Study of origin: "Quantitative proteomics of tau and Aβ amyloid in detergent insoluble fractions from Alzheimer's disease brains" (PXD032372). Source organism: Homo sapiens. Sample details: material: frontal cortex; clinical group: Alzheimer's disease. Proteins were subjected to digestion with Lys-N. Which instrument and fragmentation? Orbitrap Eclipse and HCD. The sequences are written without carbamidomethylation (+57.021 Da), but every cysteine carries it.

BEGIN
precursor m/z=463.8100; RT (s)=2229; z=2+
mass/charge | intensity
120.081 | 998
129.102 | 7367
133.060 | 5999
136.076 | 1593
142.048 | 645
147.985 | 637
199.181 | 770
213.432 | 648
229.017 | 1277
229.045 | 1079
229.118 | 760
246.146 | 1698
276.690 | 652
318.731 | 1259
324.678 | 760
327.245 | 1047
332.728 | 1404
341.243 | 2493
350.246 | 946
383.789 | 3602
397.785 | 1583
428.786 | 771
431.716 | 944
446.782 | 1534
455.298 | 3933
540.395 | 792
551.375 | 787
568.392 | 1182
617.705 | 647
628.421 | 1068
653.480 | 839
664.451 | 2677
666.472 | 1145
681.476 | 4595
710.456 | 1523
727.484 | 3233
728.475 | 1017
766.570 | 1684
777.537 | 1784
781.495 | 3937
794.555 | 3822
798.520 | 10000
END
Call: KAVRILLN
Match confidence: 0.99
Not ruled out: n/a
Modifications: none
Theoretical neutral mass: 925.6073 Da
Precursor error: -2.0 ppm
Share of listed intensity explained: 66%
Bonds covered: 6 of 7
Precursor neutral mass: 925.605 Da
Residues whose order the peaks leave open: R4-I5
Fragment assignments:
133.060 → y1
229.118 → y2-17
246.146 → y2
332.728 → b6-17^2+
341.243 → b6^2+
397.785 → b7^2+
455.298 → p-17^2+
540.395 → a5
551.375 → b5-17
568.392 → b5
628.421 → y5
653.480 → a6
664.451 → b6-17
681.476 → b6
710.456 → y6-17
727.484 → y6
766.570 → a7
777.537 → b7-17
781.495 → y7-17
794.555 → b7
798.520 → y7